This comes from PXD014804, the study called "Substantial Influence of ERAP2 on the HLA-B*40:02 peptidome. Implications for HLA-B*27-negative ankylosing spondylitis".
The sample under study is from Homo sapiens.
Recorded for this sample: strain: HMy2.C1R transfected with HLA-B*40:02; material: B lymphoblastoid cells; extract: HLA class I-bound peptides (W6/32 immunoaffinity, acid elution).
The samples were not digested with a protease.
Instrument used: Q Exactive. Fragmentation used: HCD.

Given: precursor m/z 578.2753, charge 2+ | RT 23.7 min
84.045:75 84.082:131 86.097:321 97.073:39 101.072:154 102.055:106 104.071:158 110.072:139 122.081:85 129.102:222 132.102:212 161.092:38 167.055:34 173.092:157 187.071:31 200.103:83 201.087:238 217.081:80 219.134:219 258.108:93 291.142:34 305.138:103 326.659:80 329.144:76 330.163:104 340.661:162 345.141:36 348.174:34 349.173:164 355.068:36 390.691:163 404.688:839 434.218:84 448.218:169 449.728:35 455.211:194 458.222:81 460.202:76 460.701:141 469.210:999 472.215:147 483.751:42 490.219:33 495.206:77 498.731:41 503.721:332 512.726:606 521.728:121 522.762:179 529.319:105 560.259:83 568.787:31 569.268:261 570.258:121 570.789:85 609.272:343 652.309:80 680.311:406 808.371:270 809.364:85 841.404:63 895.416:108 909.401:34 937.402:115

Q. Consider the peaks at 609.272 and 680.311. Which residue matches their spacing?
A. The step is 71.039; alanine (A) has residue mass 71.037 and matches it.

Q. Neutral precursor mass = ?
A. (m/z − 1.00728) × 2 = 1154.536 Da.

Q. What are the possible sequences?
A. AERDHAQESL [0.99]

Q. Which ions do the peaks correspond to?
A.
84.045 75 imm(E-H2O)
84.082 131 ?
86.097 321 imm(L/I)
97.073 39 ?
101.072 154 imm(Q)
102.055 106 imm(E)
104.071 158 ?
110.072 139 imm(H)
122.081 85 ?
129.102 222 ?
132.102 212 y1
161.092 38 ?
167.055 34 ?
173.092 157 a2
187.071 31 ?
200.103 83 int. AQ
201.087 238 b2
217.081 80 int. ES
219.134 219 y2
258.108 93 int. QE
291.142 34 ?
305.138 103 b5²⁺
326.659 80 ?
329.144 76 int. AQE
330.163 104 y3-H2O
340.661 162 b6²⁺
345.141 36 int. QES
348.174 34 y3
349.173 164 ?
355.068 36 ?
390.691 163 ?
404.688 839 b7²⁺
434.218 84 ?
448.218 169 ?
449.728 35 ?
455.211 194 ?
458.222 81 y4-H2O
460.202 76 b8-H2O²⁺
460.701 141 b8-NH3²⁺
469.210 999 b8²⁺
472.215 147 b4
483.751 42 ?
490.219 33 ?
495.206 77 ?
498.731 41 ?
503.721 332 b9-H2O²⁺
512.726 606 b9²⁺
521.728 121 ?
522.762 179 ?
529.319 105 ?
560.259 83 ?
568.787 31 ?
569.268 261 parent-H2O²⁺
570.258 121 ?
570.789 85 ?
609.272 343 b5
652.309 80 ?
680.311 406 b6
808.371 270 b7
809.364 85 ?
841.404 63 ?
895.416 108 ?
909.401 34 ?
937.402 115 ?